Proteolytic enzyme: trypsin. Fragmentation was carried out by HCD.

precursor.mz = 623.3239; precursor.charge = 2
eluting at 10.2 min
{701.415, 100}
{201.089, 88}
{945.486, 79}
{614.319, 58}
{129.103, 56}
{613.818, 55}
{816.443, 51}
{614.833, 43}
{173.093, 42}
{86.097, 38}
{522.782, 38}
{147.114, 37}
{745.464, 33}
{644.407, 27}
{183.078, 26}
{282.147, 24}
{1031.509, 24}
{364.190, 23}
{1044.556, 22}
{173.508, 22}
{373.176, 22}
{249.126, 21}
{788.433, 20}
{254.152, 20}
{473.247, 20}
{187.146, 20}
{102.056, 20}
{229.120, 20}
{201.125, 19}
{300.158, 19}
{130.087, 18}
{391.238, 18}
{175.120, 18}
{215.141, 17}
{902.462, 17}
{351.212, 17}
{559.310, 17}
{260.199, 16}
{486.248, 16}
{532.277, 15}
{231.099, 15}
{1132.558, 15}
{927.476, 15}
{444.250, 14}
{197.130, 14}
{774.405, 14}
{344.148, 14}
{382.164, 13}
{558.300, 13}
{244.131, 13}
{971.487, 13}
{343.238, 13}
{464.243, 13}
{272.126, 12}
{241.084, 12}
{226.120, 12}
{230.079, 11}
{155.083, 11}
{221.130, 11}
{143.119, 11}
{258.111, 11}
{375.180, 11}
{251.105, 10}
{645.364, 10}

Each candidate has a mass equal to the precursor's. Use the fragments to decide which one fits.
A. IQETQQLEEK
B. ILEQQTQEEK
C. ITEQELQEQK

Best fit: C

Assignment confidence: near certain
Peak annotations: 614.319 -> p-H2O 2+, 129.103 -> y1-H2O, 86.097 -> imm L/I, 147.114 -> y1, 1031.509 -> y8, 187.146 -> a2, 102.056 -> imm E, 130.087 -> y1-NH3, 215.141 -> b2, 902.462 -> y7, 532.277 -> y4, 1132.558 -> y9, 197.130 -> b2-H2O, 774.405 -> y6, 645.364 -> y5